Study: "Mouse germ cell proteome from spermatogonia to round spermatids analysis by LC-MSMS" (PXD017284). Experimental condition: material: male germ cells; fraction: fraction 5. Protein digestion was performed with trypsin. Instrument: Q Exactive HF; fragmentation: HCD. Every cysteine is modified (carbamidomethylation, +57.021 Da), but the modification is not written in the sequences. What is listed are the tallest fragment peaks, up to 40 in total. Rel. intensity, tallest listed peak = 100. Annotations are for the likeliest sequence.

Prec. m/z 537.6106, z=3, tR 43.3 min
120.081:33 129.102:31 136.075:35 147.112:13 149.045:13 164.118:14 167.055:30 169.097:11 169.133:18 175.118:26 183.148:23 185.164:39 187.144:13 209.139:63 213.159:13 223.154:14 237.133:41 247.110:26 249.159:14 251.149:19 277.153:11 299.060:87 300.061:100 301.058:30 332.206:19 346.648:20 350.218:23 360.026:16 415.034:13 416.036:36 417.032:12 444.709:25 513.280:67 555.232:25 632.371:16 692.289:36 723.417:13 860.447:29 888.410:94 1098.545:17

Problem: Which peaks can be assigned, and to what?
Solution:
888.410  y7
513.280  b4
209.139  a2
237.133  b2
185.164  VI-CO internal
692.289  y5
136.075  Y immonium
175.118  y1
444.709  y7++
555.232  y4
350.218  b3
346.648  y5++
332.206  b3-H2O
1098.545  y9
249.159  IY-CO internal
213.159  VI internal
723.417  b6
277.153  IY internal

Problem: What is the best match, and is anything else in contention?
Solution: HVIYPIPVHCYGR [99%]

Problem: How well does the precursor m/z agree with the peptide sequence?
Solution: The error is -5.4 ppm, given a calculated m/z of 537.6135.